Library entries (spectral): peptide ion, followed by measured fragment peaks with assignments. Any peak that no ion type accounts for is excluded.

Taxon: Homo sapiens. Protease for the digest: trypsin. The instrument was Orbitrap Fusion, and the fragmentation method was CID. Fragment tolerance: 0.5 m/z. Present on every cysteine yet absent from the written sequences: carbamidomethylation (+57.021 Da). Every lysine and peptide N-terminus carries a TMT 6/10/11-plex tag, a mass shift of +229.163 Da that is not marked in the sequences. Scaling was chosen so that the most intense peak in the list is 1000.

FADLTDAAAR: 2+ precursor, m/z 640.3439
892.32,1000 [b6]
388.19,921 [y4]
563.21,720 [b3]
717.29,710 [y7]
903.33,204 [y9]
631.25,202 [prec-H2O++]
1034.45,150 [b8]
377.11,128 [b1]
676.28,122 [b4]
1105.46,116 [b9]
893.33,115 [b6 isotope]
718.27,78 [y7 isotope]
963.54,76 [b7]
389.17,68 [y4 isotope]
832.25,68 [y8]
448.26,59 [b2]
777.28,53 [b5]
371.07,52 [y4-NH3]
604.32,38 [y6]
814.30,31 [y8-H2O]
874.38,27 [b6-H2O]
1035.44,25 [b8 isotope]
904.35,25 [y9 isotope]
Reliability: 99%

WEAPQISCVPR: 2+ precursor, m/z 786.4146
956.44,1000 [y8]
1027.45,888 [y9]
545.23,835 [b2]
616.31,695 [b3]
1156.50,562 [y10]
777.55,390 [prec-H2O++]
1300.59,278 [b9]
841.34,238 [b5]
416.28,233 [b1]
618.22,188 [y5]
957.44,162 [y8 isotope]
954.47,148 [b6]
517.22,128 [a2]
1157.46,116 [y10 isotope]
388.23,106 [a1]
588.34,99 [a3]
1201.50,96 [b8]
600.21,95 [y5-H2O]
546.38,89 [b2 isotope]
731.21,83 [y6]
1028.45,78 [y9 isotope]
1138.44,65 [y10-H2O]
1041.39,61 [b7]
617.21,50 [b3 isotope]
Reliability: 99%

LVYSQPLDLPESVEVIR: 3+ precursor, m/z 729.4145
630.05,1000 [b9++]
928.46,630 [y8]
820.42,343 [b5]
684.01,328 [y12++]
464.90,322 [y8++]
1006.78,216 [b16++]
821.46,215 [b5 isotope]
516.11,195 [y4]
1258.67,175 [b9]
573.45,150 [b8++]
1145.57,108 [b8]
1259.66,107 [b9 isotope]
1041.49,98 [y9]
605.29,86 [b3]
1156.57,74 [y10]
442.35,58 [b2]
517.07,56 [y4 isotope]
702.38,55 [y6]
1146.52,49 [b8 isotope]
Reliability: 99%

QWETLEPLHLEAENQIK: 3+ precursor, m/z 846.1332
1081.45,1000 [b16++]
682.56,833 [b9++]
803.64,787 [b11++]
1024.72,719 [b15++]
1016.46,680 [b6]
903.66,523 [b13++]
761.07,514 [y11++]
376.24,487 [y1]
1060.43,396 [y7]
960.69,363 [b14++]
1226.58,320 [b8]
739.31,303 [b10++]
731.40,292 [y4]
1017.39,286 [b6 isotope]
1227.63,285 [b8 isotope]
489.31,285 [y2]
931.51,276 [y6]
1061.51,270 [y7 isotope]
1173.58,251 [y8]
860.43,218 [y5]
839.10,195 [b12++]
617.45,160 [y3]
887.39,145 [b5]
655.94,132 [y9++]
673.48,127 [b9-H2O++ or b3]
732.36,108 [y4 isotope]
1090.55,96 [y16++]
Reliability: 99%

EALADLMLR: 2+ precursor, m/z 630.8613
532.29,1000 [y4]
729.31,981 [b5]
701.35,315 [y6-NH3 or a5]
973.46,214 [b7]
621.92,204 [prec-H2O++]
730.22,108 [b5 isotope]
842.47,107 [b6]
902.48,94 [y8]
359.20,92 [b1]
533.39,89 [y4 isotope]
1086.58,88 [b8]
543.17,87 [b3]
430.14,73 [b2]
Reliability: 99%